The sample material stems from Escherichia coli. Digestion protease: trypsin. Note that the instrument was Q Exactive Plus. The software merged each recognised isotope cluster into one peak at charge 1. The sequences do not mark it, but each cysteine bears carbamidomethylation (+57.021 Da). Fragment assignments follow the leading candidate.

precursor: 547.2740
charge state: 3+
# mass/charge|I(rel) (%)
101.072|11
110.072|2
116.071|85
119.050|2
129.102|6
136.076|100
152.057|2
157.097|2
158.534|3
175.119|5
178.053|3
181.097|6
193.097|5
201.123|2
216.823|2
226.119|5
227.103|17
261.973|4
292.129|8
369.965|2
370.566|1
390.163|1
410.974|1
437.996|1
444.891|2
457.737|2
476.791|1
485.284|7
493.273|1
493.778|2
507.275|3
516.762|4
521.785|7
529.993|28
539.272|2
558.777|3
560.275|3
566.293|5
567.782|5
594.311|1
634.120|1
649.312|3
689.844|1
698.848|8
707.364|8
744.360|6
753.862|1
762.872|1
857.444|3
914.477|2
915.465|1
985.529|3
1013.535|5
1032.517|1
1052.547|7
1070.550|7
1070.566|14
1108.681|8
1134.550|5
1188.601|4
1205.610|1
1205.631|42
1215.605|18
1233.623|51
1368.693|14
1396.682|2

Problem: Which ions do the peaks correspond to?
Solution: 101.072 Imm-Q | 116.071 y1 | 129.102 internal-GV-28 | 136.076 Imm-Y | 157.097 internal-GV | 226.119 y2-18 | 227.103 y2-17 | 292.129 internal-YQ | 390.163 y3-17 | 457.737 b8^2 | 507.275 b9^2 | 689.844 b12-18^2 | 698.848 b12^2 | 744.360 b6 | 753.862 b13-18^2 | 762.872 b13^2 | 857.444 b7 | 914.477 b8 | 1013.535 b9 | 1052.547 b10-18 | 1070.566 b10 | 1205.631 a11 | 1215.605 b11-18 | 1233.623 b11 | 1368.693 a12 | 1396.682 b12

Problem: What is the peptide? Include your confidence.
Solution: {"TRKENDLGVGYYQP": "almost certain"}

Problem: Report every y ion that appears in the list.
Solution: y1.

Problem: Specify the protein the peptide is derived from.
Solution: tRNA-2-methylthio-N(6)-dimethylallyladenosine synthase (miaB, P0AEI3), residues 461 to 474.